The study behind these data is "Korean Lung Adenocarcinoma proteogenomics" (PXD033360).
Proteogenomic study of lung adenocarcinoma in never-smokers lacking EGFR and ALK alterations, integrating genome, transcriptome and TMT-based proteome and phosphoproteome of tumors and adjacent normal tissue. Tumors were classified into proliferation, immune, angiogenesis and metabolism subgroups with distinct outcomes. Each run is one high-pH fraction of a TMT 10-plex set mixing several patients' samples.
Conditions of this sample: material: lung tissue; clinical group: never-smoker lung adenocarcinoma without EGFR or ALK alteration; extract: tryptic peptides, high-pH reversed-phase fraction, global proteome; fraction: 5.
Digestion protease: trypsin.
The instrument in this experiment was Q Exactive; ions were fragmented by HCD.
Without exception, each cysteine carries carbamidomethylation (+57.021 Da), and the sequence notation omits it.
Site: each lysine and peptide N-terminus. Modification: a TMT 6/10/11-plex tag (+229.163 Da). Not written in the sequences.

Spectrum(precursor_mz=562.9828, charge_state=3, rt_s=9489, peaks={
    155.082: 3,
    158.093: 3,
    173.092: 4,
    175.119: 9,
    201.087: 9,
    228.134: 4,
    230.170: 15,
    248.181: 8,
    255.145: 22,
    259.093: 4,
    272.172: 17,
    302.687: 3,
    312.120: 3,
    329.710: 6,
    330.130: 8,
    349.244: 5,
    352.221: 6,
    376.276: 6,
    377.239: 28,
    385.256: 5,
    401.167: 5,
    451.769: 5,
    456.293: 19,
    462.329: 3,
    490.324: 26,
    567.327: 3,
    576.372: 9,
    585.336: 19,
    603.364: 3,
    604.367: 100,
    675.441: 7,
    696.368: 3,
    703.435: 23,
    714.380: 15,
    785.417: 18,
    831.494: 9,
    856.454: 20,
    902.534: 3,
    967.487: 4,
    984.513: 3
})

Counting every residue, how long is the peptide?
A total of 13 residues.

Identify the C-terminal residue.
R (arginine).

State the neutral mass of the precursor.
M = (m/z − 1.00728) × 3 = 1685.927 Da.

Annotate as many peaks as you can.
175.12 y1, 272.17 y2, 385.26 y3, 456.29 y4, 585.34 y5, 714.38 y6, 785.42 y7, 856.45 y8, 984.51 y9, 377.24 b1, 490.32 b2, 604.37 b3, 703.44 b4, 831.49 b5, 902.53 b6, 158.09 y1-NH3, 255.15 y2-NH3, 567.33 y5-H2O, 696.37 y6-H2O, 967.49 y9-NH3, 349.24 a1, 462.33 a2, 576.37 a3, 675.44 a4, 173.09 int. AE-CO, 201.09 int. AE, 228.13 int. LN, 259.09 int. EE, 312.12 int. AEE-H2O, 330.13 int. AEE, 401.17 int. AAEE, 230.17 intact tag

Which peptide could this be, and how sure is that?
1. FLNVQAAEEALPR, probability 0.99

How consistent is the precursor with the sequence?
Expected m/z 562.9841; deviation -2.2 ppm.

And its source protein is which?
Glycerol-3-phosphate dehydrogenase, mitochondrial (GPD2, P43304), residues 560 to 572.

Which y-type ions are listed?
y1, y2, y3, y4, y5, y6, y7, y8 and y9.

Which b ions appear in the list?
b1, b2, b3, b4, b5 and b6.